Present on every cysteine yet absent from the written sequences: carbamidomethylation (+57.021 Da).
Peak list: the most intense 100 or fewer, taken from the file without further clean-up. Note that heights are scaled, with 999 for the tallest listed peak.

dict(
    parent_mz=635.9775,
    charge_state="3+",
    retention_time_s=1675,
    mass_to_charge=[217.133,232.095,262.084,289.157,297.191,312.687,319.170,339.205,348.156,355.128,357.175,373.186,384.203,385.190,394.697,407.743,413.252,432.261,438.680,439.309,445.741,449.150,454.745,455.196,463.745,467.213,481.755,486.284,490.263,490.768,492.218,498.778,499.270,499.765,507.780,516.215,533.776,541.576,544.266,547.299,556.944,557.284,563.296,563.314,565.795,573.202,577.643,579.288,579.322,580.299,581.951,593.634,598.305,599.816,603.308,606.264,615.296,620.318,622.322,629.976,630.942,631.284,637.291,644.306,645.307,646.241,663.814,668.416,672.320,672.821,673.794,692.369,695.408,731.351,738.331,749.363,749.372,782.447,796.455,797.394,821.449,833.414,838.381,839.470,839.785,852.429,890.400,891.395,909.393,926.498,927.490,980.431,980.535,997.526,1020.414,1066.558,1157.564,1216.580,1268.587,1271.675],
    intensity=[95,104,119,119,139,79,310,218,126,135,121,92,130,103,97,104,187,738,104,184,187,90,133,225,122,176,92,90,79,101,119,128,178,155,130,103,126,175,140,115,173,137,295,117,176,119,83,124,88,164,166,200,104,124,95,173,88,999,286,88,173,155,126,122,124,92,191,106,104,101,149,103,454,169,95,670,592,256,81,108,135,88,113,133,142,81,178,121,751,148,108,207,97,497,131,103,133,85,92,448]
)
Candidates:
* KPVLEGASGSACEGMLSGR (0.99)
Calculated monoisotopic mass: 1904.9084 Da | Error: +1.2 ppm | Organism: Caulobacter vibrioides | Measured neutral mass: 1904.911 Da | Order taken from the database: K1-G6, S17-R19
Peak annotations: 232.095: internal-SGS; 312.687: b6^2; 319.170: y3; 339.205: b7-H2O^2; 432.261: y4; 454.745: b10-H2O^2; 455.196: y8^2; 463.745: b10^2; 490.263: b11-H2O^2; 499.270: b11^2; 563.296: y5; 579.288: b12^2; 606.264: y12^2; 620.318: y6; 629.976: precursor-H2O^3; 663.814: b14-NH3^2; 672.320: b14^2; 672.821: b14^2 M+1; 695.408: b7; 731.351: y7-H2O; 749.363: y7; 782.447: b8; 821.449: b9-H2O; 839.470: b9; 909.393: y8; 926.498: b10; 980.431: y9; 997.526: b11; 1157.564: b12; 1268.587: b13-H2O

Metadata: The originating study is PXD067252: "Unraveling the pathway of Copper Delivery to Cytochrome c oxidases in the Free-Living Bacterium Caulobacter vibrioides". The sample was sourced from Caulobacter vibrioides NA1000. Washed cell pellets lysed by pressure disruption with 0.01% SDS; FASP with DTT/iodoacetamide and overnight trypsin digestion; nanoElute C18 25 cm nano-LC coupled to timsTOF Pro, DDA-PASEF, Mascot search. Recorded for this sample: strain: NA1000; material: whole cells. Proteolytic enzyme: trypsin. Instrument used: timsTOF Pro.